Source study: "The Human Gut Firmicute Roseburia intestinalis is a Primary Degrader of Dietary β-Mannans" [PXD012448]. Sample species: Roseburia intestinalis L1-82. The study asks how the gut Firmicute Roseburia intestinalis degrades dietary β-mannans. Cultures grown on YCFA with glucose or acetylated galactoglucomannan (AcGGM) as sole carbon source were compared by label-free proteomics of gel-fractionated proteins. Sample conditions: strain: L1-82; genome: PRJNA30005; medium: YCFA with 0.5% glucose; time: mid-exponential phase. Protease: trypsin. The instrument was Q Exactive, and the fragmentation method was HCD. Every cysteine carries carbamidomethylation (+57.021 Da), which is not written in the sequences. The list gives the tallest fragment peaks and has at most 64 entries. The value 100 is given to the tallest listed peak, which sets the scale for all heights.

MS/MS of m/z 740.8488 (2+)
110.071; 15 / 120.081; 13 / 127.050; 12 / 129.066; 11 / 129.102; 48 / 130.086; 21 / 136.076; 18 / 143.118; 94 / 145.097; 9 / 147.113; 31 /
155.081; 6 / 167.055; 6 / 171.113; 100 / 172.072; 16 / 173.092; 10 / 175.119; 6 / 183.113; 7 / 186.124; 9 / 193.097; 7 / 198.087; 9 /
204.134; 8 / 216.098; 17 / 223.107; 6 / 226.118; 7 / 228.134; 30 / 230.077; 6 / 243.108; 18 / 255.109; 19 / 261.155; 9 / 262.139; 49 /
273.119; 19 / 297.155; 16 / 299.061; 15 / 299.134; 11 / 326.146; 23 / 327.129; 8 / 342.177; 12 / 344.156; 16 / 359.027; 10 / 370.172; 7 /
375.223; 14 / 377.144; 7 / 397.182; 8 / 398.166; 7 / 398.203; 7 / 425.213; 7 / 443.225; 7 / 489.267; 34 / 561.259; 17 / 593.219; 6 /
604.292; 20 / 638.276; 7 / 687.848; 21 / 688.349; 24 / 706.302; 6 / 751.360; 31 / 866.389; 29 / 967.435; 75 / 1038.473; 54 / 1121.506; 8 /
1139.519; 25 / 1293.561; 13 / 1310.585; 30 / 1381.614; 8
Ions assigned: y_1+ (147.113), y_2+ (262.139), y_3+ (375.223), y_4+ (489.267), y_5+ (604.292), y_6+ (751.360), y_7+ (866.389), y_8+ (967.435), y_9+ (1038.473), y_10+ (1139.519), y_12+ (1310.585), y_13+ (1381.614), b_2+ (171.113), b_3+ (228.134), b_4+ (342.177), b_5+ (443.225), y_1-H2O+ (129.102), y_1-NH3+ (130.086), y_10-H2O+ (1121.506), y_10-H2O++ (561.259), y_12-NH3+ (1293.561), b_5-H2O+ (425.213), a_2+ (143.118), int AG (129.066), int TA-CO (145.097), int TA-H2O (155.081), int GN (172.072), int TA (173.092), int NT-H2O (198.087), int NT (216.098), int DN (230.077), int AGN (243.108), int GNT-H2O (255.109), int GNT (273.119), int AGNT (344.156), int FDN (377.144), Imm-F (120.081)
Putative peptide: VAGNTATDFDNIDK
Assignment confidence: very high
Error: -0.7 ppm
Species: Roseburia intestinalis
Residues whose order the peaks leave open: none